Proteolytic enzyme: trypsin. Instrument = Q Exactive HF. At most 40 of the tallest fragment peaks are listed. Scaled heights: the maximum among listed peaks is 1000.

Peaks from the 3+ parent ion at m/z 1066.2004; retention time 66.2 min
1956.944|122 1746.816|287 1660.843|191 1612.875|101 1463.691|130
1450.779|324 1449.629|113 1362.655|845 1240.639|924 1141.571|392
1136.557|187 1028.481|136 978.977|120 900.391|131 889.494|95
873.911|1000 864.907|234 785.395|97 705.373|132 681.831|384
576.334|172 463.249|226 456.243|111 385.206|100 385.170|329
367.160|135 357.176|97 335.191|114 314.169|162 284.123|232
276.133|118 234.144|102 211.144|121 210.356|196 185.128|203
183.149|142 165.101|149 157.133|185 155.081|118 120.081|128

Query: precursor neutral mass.
It comes to 3195.579 Da, via (m/z − 1.00728) × 3.

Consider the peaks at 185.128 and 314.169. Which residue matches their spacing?
Peak-to-peak difference 129.041; matches glutamate (E), residue mass 129.043.

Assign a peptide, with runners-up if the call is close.
#1 AIEAAADEEKLVPLPGETPESC(+57.02)ALELGATSK: 99%

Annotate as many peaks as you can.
{"internal PG": 155.081, "a2+": 157.133, "internal PL-CO": 183.149, "b2+": 185.128, "internal PL": 211.144, "y2+": 234.144, "internal PGE": 284.123, "b3+": 314.169, "y3+": 335.191, "internal PGET": 385.170, "b4+": 385.206, "b5+": 456.243, "y5+": 463.249, "y6+": 576.334, "y13++": 681.831, "y7+": 705.373, "y17-H2O++": 864.907, "y17++": 873.911, "y9+": 889.494, "b9+": 900.391, "y19++": 978.977, "b10+": 1028.481, "y11+": 1136.557, "b11+": 1141.571, "b12+": 1240.639, "y13+": 1362.655, "b14+": 1450.779, "y14+": 1463.691, "y17+": 1746.816, "y19+": 1956.944}

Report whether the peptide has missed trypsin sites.
After K10; 1 in total.